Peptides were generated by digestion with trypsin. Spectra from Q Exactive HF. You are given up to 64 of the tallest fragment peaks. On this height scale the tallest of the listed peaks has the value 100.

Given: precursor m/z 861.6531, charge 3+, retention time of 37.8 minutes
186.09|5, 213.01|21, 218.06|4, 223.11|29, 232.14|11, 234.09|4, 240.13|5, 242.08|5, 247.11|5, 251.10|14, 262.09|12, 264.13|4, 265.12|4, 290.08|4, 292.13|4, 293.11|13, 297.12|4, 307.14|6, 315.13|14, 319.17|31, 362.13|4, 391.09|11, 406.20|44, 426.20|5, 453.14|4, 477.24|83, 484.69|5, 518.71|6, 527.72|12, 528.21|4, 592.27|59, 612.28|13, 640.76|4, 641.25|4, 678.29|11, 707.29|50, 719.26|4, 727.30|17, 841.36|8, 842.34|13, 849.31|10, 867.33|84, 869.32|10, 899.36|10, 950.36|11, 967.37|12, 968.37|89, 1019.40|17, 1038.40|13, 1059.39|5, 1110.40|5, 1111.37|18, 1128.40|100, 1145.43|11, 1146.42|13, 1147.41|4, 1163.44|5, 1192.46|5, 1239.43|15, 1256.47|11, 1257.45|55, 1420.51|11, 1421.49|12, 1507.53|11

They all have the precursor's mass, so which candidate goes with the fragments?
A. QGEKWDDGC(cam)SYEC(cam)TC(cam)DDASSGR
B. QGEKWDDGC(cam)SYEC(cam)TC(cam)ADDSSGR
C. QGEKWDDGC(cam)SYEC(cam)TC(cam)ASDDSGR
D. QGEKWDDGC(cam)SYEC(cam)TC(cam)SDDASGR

Result: A, QGEKWDDGC(cam)SYEC(cam)TC(cam)DDASSGR. Looking at matched b and y ions, we get 16 for A, 14 for B, 13 for C and 13 for D.

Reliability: 99%
Peaks accounted for: y10 1128.40; y9 968.37; y8 867.33; y5 477.24; y6 592.27; y11 1257.45; y7 707.29; y4 406.20; y3 319.17; internal-SY-CO 223.11; b6-NH3 727.30; y11-H2O 1239.43; internal-SY 251.10; b3 315.13; b7-NH3 842.34; b10-NH3 1146.42; b5-NH3 612.28; internal-YE 293.11; internal-C(cam)T 262.09; b10-H2O 1145.43; y12 1420.51; internal-C(cam)DD 391.09; y9-H2O 950.36; y13 1507.53; y2 232.14; y8-H2O 849.31; b8-NH3 899.36; b7-H2O 841.36; b9-NH3 1059.39; b10 1163.44; b4-NH3 426.20; y9++ 484.69; y10-H2O 1110.40; b2 186.09; internal-GC(cam) 218.06; internal-C(cam)T-CO 234.09; internal-YEC(cam) 453.14; b3-H2O 297.12; internal-EC(cam) 290.08; internal-YE-CO 265.12